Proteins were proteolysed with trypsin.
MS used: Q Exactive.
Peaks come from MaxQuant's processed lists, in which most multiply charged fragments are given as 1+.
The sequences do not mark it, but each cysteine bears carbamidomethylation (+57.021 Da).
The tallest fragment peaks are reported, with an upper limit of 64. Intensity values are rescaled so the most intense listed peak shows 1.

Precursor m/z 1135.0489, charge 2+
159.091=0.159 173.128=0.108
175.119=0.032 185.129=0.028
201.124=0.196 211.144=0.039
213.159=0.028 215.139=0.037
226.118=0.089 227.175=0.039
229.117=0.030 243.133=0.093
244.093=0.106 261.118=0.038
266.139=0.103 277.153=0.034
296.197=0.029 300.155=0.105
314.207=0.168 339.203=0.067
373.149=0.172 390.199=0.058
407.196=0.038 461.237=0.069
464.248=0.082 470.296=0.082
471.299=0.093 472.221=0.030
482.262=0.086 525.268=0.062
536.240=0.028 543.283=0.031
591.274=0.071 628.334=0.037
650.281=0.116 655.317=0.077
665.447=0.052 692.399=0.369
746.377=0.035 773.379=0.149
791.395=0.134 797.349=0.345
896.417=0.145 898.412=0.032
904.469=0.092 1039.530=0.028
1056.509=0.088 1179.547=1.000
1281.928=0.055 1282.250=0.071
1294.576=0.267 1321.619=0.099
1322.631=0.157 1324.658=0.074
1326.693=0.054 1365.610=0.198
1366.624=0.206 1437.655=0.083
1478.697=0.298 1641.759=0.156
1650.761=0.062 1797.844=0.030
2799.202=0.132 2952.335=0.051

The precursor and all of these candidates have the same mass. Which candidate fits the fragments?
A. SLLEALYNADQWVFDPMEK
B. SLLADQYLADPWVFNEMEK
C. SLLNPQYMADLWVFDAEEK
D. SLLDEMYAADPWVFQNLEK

Selected: B, SLLADQYLADPWVFNEMEK. b and y ions matched in the spectrum: 7 for A, 15 for B, 4 for C and 2 for D.

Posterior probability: 99%
Peak assignments: y9 (1179.55), y6 (797.35), y12 (1478.70), y10 (1294.58), y11 13C (1366.62), y11 (1365.61), b2 (201.12), b3 (314.21), Imm-W (159.09), y13 (1641.76), b7-18 (773.38), y7 (896.42), b7 (791.40), y5 (650.28), a2 (173.13), DQ internal (244.09), LAD internal (300.16), b8 (904.47), b5-18 (482.26), LL internal (227.18), y3 (407.20), b6 (628.33), YL internal (277.15), b3-18 (296.20), y4 (536.24), LA internal (185.13)